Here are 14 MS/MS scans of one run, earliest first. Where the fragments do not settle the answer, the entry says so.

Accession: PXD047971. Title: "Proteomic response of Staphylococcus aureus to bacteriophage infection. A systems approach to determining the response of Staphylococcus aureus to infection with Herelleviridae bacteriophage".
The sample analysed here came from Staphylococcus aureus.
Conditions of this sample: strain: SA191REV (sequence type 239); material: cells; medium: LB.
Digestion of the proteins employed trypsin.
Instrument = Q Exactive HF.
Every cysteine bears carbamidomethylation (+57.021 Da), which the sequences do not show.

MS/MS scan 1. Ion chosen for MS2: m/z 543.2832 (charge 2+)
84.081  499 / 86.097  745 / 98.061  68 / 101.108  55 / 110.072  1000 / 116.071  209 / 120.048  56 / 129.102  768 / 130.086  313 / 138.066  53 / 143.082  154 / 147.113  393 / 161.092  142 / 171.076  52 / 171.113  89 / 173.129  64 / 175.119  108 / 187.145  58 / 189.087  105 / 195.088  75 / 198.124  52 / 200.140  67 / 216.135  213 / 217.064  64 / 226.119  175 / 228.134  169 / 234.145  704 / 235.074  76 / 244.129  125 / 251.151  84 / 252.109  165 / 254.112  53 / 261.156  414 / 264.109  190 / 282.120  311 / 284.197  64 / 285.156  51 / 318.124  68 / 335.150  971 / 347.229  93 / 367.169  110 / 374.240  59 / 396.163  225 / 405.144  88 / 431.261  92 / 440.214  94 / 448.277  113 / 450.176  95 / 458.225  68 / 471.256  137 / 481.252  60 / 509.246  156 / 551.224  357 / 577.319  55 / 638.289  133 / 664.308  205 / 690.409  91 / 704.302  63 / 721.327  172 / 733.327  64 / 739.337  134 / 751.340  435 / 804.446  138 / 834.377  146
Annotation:
147.11: y1
234.15: y2
347.23: y3
448.28: y4
577.32: y5
690.41: y6
804.45: y7
471.26: y8²⁺
282.12: b3
396.16: b4
509.25: b5
638.29: b6
739.34: b7
129.10: y1-H2O
130.09: y1-NH3
216.14: y2-H2O
264.11: b3-H2O
721.33: b7-H2O
481.25: a5
195.09: int GH
200.14: int NL-CO
228.13: int NL
252.11: int HN
458.23: int NLET
84.08: immonium K-NH3
86.10: immonium L/I
101.11: immonium K
110.07: immonium H
First choice: SGHNLETISK
Conf.: firm, 99%
PTMs: none
Formula: C45H76N14O17
Monoisotopic mass: 1084.5513 Da
Mass error: +0.5 ppm
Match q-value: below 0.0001
Protein: DUF4393 domain-containing protein (CNH36_01565, A0A0U1MZJ5)
Location: 236-245
Taxon: Staphylococcus aureus

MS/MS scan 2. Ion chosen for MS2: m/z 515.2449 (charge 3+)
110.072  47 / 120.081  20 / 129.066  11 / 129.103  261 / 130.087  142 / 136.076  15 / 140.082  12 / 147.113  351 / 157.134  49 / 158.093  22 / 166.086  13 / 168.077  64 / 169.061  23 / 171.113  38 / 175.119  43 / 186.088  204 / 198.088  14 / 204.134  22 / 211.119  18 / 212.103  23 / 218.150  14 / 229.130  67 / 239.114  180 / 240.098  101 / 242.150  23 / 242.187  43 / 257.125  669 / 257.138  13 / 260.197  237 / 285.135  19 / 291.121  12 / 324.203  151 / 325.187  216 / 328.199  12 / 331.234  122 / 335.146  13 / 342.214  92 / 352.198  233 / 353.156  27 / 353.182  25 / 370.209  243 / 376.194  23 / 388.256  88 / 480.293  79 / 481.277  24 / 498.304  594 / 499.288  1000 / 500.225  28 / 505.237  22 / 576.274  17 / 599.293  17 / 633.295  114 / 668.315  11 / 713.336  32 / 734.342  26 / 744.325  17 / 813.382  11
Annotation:
175.12: y1
376.19: y3
505.24: y4
576.27: y5
633.30: y6
734.34: y7
353.16: b3
500.23: b4
599.29: b5
713.34: b6
158.09: y1-NH3
813.38: y8-H2O
198.09: b2-H2O
335.15: b3-H2O
168.08: b3-H2O²⁺
110.07: immonium H
120.08: immonium F
First choice: NTHFVNPTGAENSR
Conf.: good, 90%
PTMs: none
Formula: C64H98N22O23
Monoisotopic mass: 1542.7175 Da
Mass error: -3.0 ppm
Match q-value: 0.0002

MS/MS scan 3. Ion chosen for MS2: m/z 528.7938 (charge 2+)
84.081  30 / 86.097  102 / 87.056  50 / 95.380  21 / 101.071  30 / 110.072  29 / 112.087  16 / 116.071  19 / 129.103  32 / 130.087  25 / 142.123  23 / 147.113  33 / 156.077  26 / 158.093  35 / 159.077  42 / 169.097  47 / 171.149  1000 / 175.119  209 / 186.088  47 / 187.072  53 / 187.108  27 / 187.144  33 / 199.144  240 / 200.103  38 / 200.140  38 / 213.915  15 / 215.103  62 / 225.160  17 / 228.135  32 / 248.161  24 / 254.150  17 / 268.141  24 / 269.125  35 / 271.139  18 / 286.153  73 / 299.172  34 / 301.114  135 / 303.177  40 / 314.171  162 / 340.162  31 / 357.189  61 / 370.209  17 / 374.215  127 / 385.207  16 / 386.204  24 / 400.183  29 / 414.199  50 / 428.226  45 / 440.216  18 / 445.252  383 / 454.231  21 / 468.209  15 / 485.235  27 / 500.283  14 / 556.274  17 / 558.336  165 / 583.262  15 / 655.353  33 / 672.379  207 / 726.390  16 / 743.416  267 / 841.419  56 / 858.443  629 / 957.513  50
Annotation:
175.12: y1
303.18: y2
374.22: y3
445.25: y4
558.34: y5
672.38: y6
743.42: y7
858.44: y8
957.51: y9
199.14: b2
314.17: b3
385.21: b4
158.09: y1-NH3
286.15: y2-NH3
357.19: y3-NH3
428.23: y4-NH3
655.35: y6-NH3
726.39: y7-NH3
841.42: y8-NH3
171.15: a2
159.08: int DA-CO
186.09: int AN
187.07: int DA
187.11: int VD-CO
200.10: int AQ
200.14: int NI-CO
215.10: int VD
228.14: int NI
271.14: int AAQ
299.17: int ANI
301.11: int DAN
370.21: int ANIA
400.18: int VDAN
414.20: int DANI
86.10: immonium L/I
87.06: immonium N
101.07: immonium Q
112.09: immonium R-NH3
First choice: VVDANIAAQR
Conf.: firm, 99%
PTMs: none
Formula: C44H77N15O15
Monoisotopic mass: 1055.5724 Da
Mass error: +0.7 ppm
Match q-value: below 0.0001
Protein: Flotillin-like protein FloA (floA, Q99TS3)
Location: 89-98
Taxon: Staphylococcus aureus

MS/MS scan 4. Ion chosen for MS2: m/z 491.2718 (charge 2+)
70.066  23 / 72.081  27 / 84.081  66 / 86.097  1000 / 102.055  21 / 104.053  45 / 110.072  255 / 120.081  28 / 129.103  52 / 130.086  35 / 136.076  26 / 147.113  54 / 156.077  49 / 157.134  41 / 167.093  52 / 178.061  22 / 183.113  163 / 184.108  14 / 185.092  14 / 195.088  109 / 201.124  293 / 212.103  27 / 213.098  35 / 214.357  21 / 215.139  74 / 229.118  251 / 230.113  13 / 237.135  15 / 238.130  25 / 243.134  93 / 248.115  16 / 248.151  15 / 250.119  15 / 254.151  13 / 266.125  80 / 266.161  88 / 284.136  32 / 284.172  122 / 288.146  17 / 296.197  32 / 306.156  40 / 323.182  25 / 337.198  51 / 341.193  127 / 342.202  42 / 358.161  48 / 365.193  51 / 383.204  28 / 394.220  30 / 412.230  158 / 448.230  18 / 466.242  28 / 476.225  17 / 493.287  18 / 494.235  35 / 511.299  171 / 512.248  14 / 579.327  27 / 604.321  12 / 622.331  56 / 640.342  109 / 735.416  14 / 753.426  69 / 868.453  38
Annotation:
147.11: y1
284.17: y2
341.19: y3
412.23: y4
511.30: y5
640.34: y6
753.43: y7
868.45: y8
229.12: b2
342.20: b3
129.10: y1-H2O
130.09: y1-NH3
266.16: y2-H2O
323.18: y3-H2O
394.22: y4-H2O
622.33: y6-H2O
735.42: y7-H2O
201.12: a2
167.09: int GH-CO
195.09: int GH
215.14: int LE-CO
243.13: int LE
266.13: int AGH
358.16: int DLE
365.19: int VAGH
72.08: immonium V
84.08: immonium K-NH3
86.10: immonium L/I
102.06: immonium E
110.07: immonium H
First choice: LDLEVAGHK
Conf.: firm, 99%
PTMs: none
Formula: C43H72N12O14
Monoisotopic mass: 980.5291 Da
Mass error: -0.0 ppm
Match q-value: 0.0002
Protein: Polyribonucleotide nucleotidyltransferase (pnp, Q99UJ8)
Location: 175-183
Taxon: Staphylococcus aureus

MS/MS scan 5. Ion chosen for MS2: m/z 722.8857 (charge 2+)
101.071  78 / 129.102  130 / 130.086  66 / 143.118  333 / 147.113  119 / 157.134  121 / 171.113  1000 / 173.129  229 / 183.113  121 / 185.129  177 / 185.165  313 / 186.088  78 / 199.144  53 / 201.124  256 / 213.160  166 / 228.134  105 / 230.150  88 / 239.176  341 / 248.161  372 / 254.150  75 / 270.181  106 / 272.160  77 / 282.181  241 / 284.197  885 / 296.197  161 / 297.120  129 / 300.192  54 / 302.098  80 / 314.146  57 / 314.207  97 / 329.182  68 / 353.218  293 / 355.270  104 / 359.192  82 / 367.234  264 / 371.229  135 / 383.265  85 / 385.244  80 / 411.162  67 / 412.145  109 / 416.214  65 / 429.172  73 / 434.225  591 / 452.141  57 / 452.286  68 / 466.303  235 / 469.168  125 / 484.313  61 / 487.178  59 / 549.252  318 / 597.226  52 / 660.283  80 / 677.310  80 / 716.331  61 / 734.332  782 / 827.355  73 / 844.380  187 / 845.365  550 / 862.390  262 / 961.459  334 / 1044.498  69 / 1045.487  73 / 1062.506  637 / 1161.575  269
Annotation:
147.11: y1
248.16: y2
434.23: y4
549.25: y5
677.31: y6
734.33: y7
862.39: y8
961.46: y9
1062.51: y10
1161.58: y11
171.11: b2
284.20: b3
383.27: b4
484.31: b5
129.10: y1-H2O
130.09: y1-NH3
230.15: y2-H2O
359.19: y3-H2O
416.21: y4-H2O
660.28: y6-NH3
844.38: y8-H2O
845.37: y8-NH3
1044.50: y10-H2O
1045.49: y10-NH3
466.30: b5-H2O
143.12: a2
355.27: a4
157.13: int AI-CO
173.13: int VT-CO
183.11: int VT-H2O
185.13: int AI
185.17: int IV-CO
186.09: int QG
201.12: int VT
213.16: int IV
228.13: int VQ
282.18: int VTV-H2O
296.20: int IVT-H2O
300.19: int VTV
302.10: int DGE
314.15: int QGQ
314.21: int IVT
329.18: int TVQ
385.24: int AIVT
429.17: int QGQD
101.07: immonium Q
First choice: VAIVTVQGQDGETK
Conf.: firm, 99%
PTMs: none
Formula: C61H105N17O23
Monoisotopic mass: 1443.7569 Da
Mass error: -0.1 ppm
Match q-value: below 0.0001

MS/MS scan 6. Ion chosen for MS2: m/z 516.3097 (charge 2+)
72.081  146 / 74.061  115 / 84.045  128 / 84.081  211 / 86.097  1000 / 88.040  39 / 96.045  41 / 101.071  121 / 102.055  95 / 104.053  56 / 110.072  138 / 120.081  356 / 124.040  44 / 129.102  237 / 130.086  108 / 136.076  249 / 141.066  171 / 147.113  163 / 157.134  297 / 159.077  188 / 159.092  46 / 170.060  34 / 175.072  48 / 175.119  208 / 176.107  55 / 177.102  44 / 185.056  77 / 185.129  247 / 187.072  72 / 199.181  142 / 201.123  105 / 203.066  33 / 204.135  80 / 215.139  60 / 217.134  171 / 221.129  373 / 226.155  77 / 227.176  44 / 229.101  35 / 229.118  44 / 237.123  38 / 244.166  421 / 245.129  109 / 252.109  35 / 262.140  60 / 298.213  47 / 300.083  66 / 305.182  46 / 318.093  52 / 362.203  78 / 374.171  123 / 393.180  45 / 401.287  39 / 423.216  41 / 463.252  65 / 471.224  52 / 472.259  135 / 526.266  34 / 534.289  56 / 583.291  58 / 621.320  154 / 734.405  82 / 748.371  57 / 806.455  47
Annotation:
147.11: y1
204.14: y2
305.18: y3
362.20: y4
463.25: y5
534.29: y6
621.32: y7
734.41: y8
185.13: b2
298.21: b3
129.10: y1-H2O
130.09: y1-NH3
157.13: a2
74.06: immonium T
84.08: immonium K-NH3
86.10: immonium L/I
First choice: ALIISATGTGK
Conf.: firm, 99%
PTMs: none
Formula: C45H82N12O15
Monoisotopic mass: 1030.6023 Da
Mass error: +2.5 ppm
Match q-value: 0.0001

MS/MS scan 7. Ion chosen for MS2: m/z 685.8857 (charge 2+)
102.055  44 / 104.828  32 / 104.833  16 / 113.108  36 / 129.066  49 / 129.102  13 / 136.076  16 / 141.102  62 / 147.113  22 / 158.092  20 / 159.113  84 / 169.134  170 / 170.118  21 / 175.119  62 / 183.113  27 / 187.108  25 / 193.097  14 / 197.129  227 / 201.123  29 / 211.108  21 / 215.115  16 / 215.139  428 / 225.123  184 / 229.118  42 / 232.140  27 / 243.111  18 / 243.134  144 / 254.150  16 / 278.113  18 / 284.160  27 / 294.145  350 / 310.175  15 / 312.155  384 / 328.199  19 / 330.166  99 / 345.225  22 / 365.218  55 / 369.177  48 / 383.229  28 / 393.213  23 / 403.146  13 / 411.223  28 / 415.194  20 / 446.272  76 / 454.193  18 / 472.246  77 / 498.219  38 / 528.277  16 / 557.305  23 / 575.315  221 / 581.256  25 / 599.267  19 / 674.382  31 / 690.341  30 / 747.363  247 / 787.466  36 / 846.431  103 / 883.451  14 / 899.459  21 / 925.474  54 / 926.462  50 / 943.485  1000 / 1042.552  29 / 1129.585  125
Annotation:
147.11: y1
674.38: y6
787.47: y7
229.12: b2
129.10: y1-H2O
211.11: b2-H2O
454.19: b5-NH3
201.12: a2
First choice: LDAGNIISQQAIK
Conf.: good, 90%
PTMs: none
Formula: C59H103N17O20
Monoisotopic mass: 1369.7565 Da
Mass error: +0.2 ppm
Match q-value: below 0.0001
Protein: Methionyl-tRNA formyltransferase (fmt, P64136)
Location: 142-154
Taxon: Staphylococcus aureus
Looks chimeric with: EISVPVGDETLGR/2 at m/z 686.36, with y1 175.12, y2 232.14, b2 243.13, b3 330.17, y3 345.23, y4 446.27, y5 575.32, y6 690.34, y7 747.36, y8 846.43, y9 943.49, y10 1042.55, y11 1129.59

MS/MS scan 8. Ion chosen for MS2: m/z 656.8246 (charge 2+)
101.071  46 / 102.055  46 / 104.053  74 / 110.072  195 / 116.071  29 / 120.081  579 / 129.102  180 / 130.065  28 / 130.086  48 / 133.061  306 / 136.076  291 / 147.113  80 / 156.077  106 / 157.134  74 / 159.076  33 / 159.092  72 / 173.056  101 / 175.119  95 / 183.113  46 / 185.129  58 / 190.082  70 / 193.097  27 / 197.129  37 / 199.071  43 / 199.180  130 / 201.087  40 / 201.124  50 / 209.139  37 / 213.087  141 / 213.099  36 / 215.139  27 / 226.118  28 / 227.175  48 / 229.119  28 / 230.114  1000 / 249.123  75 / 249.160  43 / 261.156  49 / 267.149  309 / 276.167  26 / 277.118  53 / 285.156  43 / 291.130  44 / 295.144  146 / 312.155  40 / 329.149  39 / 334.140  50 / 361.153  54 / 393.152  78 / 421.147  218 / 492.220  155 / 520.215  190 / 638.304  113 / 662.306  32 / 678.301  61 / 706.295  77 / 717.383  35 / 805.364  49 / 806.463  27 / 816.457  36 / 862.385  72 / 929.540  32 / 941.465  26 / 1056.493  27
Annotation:
147.11: y1
261.16: y2
717.38: y6
277.12: b2
334.14: b3
129.10: y1-H2O
130.09: y1-NH3
249.12: a2
102.06: immonium E
120.08: immonium F
136.08: immonium Y
First choice: FEGVYLEVDNK
Conf.: firm, 99%
PTMs: none
Formula: C60H89N13O20
Monoisotopic mass: 1311.6347 Da
Mass error: -0.0 ppm
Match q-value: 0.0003

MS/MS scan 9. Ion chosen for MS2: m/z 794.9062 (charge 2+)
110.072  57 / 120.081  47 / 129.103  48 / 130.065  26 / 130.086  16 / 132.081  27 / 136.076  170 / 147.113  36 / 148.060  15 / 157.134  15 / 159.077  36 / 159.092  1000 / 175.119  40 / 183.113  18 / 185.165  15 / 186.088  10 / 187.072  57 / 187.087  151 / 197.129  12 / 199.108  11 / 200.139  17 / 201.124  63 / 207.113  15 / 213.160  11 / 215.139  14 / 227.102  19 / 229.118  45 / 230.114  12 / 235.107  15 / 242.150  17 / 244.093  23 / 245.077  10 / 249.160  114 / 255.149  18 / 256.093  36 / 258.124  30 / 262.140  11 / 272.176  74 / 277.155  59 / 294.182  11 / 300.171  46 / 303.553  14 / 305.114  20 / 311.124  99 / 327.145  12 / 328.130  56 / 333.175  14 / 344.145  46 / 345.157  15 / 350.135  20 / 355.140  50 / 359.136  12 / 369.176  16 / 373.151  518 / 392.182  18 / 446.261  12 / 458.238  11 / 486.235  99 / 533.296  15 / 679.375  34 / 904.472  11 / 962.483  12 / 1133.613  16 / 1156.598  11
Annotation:
147.11: y1
262.14: y2
333.18: y3
446.26: y4
533.30: y5
904.47: y9
229.12: b2
344.15: b3
129.10: y1-H2O
130.09: y1-NH3
201.12: a2
First choice: VEDIDLSGNLSLADK
Conf.: good, 90%
PTMs: none
Formula: C67H113N17O27
Monoisotopic mass: 1587.7992 Da
Mass error: -0.8 ppm
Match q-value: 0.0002
Protein: Valine--tRNA ligase (valS, Q931Q1)
Location: 591-605
Taxon: Staphylococcus aureus

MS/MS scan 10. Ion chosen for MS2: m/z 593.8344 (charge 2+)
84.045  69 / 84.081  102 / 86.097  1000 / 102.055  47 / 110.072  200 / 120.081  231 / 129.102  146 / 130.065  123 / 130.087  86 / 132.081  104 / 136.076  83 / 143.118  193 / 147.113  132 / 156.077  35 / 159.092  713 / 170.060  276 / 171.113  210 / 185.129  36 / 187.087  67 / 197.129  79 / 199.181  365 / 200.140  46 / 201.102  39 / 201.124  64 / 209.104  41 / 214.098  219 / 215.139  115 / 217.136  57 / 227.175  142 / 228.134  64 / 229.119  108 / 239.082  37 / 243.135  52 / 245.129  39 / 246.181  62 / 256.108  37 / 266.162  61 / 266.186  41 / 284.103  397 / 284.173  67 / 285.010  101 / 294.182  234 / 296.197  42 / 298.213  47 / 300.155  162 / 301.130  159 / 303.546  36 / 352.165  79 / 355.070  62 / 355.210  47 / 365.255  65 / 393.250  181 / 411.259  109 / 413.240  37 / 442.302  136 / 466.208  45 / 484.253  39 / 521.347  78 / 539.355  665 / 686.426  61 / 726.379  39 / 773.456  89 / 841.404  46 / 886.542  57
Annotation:
147.11: y1
246.18: y2
442.30: y4
539.36: y5
686.43: y6
773.46: y7
886.54: y8
301.13: b2
129.10: y1-H2O
130.09: y1-NH3
284.10: b2-NH3
197.13: int PV
200.14: int NL-CO
201.12: int LS
217.14: int FP-CO
228.13: int NL
245.13: int FP
294.18: int PPV
296.20: int PVV
393.25: int PPVV
84.08: immonium K-NH3
86.10: immonium L/I
120.08: immonium F
159.09: immonium W
First choice: WNLSFPPVVK
Conf.: firm, 99%
PTMs: none
Formula: C59H87N13O13
Monoisotopic mass: 1185.6546 Da
Mass error: -0.3 ppm
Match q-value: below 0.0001
Protein: FMN-dependent NADH:quinone oxidoreductase (azoR, Q932K5)
Location: 100-109
Taxon: Staphylococcus aureus
Looks chimeric with: LIAVEILNADLEEAHK/3 at m/z 593.33, with b2 227.18, y2 284.17, b3 298.21, y3 355.21, y4 484.25, y6 726.38, y7 841.40

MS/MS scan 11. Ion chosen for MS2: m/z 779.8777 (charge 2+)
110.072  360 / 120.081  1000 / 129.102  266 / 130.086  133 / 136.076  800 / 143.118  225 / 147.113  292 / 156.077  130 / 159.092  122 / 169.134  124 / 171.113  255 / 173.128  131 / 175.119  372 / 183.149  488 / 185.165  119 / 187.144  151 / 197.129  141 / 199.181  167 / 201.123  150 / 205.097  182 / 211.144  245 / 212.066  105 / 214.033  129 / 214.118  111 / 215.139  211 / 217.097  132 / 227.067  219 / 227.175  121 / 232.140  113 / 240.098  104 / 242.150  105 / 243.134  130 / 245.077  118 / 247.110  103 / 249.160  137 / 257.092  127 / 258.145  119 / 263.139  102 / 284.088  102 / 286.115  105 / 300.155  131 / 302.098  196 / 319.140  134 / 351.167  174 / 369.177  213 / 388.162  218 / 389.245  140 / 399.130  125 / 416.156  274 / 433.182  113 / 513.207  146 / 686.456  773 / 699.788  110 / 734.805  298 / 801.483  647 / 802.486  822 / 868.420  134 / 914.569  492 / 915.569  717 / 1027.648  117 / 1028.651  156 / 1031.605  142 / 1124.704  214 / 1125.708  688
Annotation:
147.11: y1
868.42: y7
245.08: b2
302.10: b3
129.10: y1-H2O
130.09: y1-NH3
227.07: b2-H2O
284.09: b3-H2O
136.08: immonium Y
First choice: EDGIYIDVYCALK
Conf.: good, 90%
PTMs: only the fixed ones
Formula: C70H107N15O23S
Monoisotopic mass: 1557.7385 Da
Mass error: +1.5 ppm
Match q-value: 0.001

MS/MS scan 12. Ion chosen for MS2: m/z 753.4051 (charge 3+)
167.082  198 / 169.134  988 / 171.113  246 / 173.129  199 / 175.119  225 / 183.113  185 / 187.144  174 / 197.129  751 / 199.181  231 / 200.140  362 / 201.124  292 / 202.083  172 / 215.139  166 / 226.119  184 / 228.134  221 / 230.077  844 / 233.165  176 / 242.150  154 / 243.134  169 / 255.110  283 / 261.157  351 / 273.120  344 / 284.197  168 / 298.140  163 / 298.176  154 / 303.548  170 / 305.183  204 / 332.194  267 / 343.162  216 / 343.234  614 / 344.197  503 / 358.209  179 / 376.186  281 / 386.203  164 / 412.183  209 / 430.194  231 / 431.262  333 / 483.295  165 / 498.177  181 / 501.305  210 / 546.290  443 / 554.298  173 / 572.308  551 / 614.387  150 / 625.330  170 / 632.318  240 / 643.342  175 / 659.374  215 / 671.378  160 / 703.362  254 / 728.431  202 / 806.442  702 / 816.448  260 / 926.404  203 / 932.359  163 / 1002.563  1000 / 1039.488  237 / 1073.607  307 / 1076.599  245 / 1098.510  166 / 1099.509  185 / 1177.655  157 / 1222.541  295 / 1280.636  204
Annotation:
261.16: y2
332.19: y3
431.26: y4
546.29: y5
659.37: y6
806.44: y7
1002.56: y9
1073.61: y10
273.12: b3
386.20: b4
643.34: b7
255.11: b3-H2O
625.33: b7-H2O
358.21: a4
343.16: int LDN
344.20: int PVF
376.19: int FID
430.19: int SLDN
572.31: int PVFID
671.38: int PVFIDV
First choice: GTNIGSISLDNIAPVFIDVANK
Conf.: firm, 99%
PTMs: none
Formula: C100H164N26O33
Monoisotopic mass: 2257.1954 Da
Mass error: -0.9 ppm
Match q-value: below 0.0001

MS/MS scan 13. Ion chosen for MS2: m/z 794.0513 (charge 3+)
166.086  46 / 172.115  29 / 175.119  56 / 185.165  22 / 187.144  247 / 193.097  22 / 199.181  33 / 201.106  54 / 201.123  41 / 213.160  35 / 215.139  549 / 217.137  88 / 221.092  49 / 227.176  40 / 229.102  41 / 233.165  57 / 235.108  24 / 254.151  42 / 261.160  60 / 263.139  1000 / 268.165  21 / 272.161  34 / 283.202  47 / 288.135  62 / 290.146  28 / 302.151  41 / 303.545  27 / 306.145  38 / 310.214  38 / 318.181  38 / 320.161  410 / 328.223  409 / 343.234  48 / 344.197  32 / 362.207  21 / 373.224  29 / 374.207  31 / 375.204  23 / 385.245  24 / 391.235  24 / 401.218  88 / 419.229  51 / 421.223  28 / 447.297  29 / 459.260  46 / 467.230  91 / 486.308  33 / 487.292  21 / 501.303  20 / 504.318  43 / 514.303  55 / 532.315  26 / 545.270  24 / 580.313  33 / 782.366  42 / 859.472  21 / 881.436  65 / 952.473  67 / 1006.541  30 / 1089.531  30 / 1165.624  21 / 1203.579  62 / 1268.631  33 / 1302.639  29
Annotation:
175.12: y1
290.15: y2
782.37: y6
881.44: y7
952.47: y8
1089.53: y9
545.27: y9²⁺
1203.58: y10
1302.64: y11
217.14: a2
First choice: MLPMFSEELVNHAVSYLEDR
Conf.: good, 90%
PTMs: none
Formula: C105H162N26O33S2
Monoisotopic mass: 2379.1239 Da
Mass error: +3.4 ppm
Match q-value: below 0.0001
Protein: Type II NADH:quinone oxidoreductase (SAV0941, Q99VE0)
Location: 206-225
Taxon: Staphylococcus aureus

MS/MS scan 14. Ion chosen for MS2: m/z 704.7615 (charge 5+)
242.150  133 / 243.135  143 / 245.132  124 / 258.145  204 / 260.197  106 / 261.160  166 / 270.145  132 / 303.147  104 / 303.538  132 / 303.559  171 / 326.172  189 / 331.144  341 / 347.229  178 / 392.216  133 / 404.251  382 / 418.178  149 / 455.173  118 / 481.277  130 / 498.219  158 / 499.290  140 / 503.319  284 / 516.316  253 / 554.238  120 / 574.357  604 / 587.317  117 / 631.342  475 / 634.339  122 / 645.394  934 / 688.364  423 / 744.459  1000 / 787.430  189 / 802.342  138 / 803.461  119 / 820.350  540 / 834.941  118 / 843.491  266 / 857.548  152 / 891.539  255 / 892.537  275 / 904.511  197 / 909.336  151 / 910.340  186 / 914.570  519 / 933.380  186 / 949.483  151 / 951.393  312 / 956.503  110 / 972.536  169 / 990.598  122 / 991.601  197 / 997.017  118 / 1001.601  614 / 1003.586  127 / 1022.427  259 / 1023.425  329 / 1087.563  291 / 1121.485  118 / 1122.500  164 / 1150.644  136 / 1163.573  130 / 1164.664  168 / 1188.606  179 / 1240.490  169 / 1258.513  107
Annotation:
587.32: y5
688.36: y6
787.43: y7
245.13: b2
956.50: b19²⁺
First choice: LMVDMAHIAGLVAAGLHPNPVEYADFVTTTTHK
Conf.: tentative, 60%
Also possible: something unlisted - tentative, 40%